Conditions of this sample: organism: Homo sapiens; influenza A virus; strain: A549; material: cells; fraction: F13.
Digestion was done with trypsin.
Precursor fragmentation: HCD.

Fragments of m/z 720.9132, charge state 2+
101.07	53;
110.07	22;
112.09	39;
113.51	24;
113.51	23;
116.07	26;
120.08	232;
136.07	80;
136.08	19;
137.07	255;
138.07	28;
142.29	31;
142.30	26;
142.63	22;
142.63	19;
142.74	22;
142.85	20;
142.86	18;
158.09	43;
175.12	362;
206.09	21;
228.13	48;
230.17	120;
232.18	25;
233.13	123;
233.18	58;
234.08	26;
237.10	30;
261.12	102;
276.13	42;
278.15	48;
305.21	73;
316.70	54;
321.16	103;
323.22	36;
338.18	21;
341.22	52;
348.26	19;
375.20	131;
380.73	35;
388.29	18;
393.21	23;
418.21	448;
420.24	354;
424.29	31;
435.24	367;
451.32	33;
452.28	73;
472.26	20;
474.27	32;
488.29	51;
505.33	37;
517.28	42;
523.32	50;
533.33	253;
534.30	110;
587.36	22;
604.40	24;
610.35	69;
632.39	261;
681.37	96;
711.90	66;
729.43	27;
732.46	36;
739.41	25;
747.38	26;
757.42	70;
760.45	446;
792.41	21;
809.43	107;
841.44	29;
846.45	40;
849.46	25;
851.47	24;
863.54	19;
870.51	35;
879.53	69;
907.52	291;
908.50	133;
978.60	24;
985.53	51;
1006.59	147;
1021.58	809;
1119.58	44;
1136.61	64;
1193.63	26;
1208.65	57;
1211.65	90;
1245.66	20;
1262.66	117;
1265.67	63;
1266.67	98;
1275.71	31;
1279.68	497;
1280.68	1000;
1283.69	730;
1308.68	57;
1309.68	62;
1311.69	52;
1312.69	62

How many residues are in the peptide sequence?
The peptide has 9 residues.

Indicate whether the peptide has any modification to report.
Yes, modified as follows: a TMTpro tag on the N-terminus.

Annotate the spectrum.
175.12 y(1) +R | 338.18 y(2) +Y | 435.24 y(3) +P | 534.30 y(4) +V | 681.37 y(5) +F | 809.43 y(6) +Q | 908.50 y(7) +V | 1021.58 y(8) +I | 420.24 b(1) +(tmtpro)-D | 533.33 b(2) +I | 632.39 b(3) +V | 760.45 b(4) +Q | 907.52 b(5) +F | 1006.59 b(6) +V | 158.09 y(1)-NH3 | 321.16 y(2)-NH3 | 418.21 y(3)-NH3 | 517.28 y(4)-NH3 | 792.41 y(6)-NH3 | 505.33 a(2) | 604.40 a(3) | 732.46 a(4) | 879.53 a(5) | 978.60 a(6) | 711.90 p-H2O++ | 228.13 internal VQ | 233.13 internal PY-CO | 261.12 internal PY | 276.13 internal QF | 341.22 internal IVQ | 375.20 internal VQF | 472.26 internal QFVP | 474.27 internal VQFV | 488.29 internal IVQF | 101.07 Q immonium | 112.09 R-NH3 immonium | 120.08 F immonium | 136.08 Y immonium | 305.21 cleaved tag

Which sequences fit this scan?
(tmtpro)-DIVQFVPYR
ID confidence: 0.99

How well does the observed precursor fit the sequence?
Computed m/z 720.9121, giving +1.5 ppm error.